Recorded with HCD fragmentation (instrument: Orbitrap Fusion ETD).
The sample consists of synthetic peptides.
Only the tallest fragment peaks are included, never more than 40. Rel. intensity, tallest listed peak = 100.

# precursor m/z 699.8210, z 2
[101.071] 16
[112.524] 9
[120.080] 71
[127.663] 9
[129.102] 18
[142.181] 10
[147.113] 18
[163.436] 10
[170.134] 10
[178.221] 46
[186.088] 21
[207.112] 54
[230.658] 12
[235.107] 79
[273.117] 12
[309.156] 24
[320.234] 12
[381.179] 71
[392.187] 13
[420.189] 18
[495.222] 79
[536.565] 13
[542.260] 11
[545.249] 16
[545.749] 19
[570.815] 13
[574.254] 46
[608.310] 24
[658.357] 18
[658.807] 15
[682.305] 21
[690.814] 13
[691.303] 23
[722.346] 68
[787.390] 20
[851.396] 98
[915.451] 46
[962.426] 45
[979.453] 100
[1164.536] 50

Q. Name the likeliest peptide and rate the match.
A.
  FSGQQENLNSM(ox)K: 0.99

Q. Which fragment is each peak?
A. {"y1": 147.11, "y3": 381.18, "y4": 495.22, "y5": 608.31, "y6": 722.35, "y7": 851.40, "y8": 979.45, "y10": 1164.54, "b2": 235.11, "b4": 420.19, "y1-H2O": 129.10, "y6-CH4SO": 658.36, "y7-CH4SO": 787.39, "y8-CH4SO": 915.45, "y8-NH3": 962.43, "y9-H2O^2": 545.25, "y9-NH3^2": 545.75, "y10-NH3^2": 574.25, "a2": 207.11, "a4": 392.19, "prec-H2O^2": 690.81, "prec-NH3^2": 691.30, "internal GQ": 186.09, "internal SGQ": 273.12, "Imm-Q": 101.07, "Imm-F": 120.08}

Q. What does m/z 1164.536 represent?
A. At m/z 1164.536: y10, corresponding to the last 10 residues (GQQENLNSMK), charge 1+.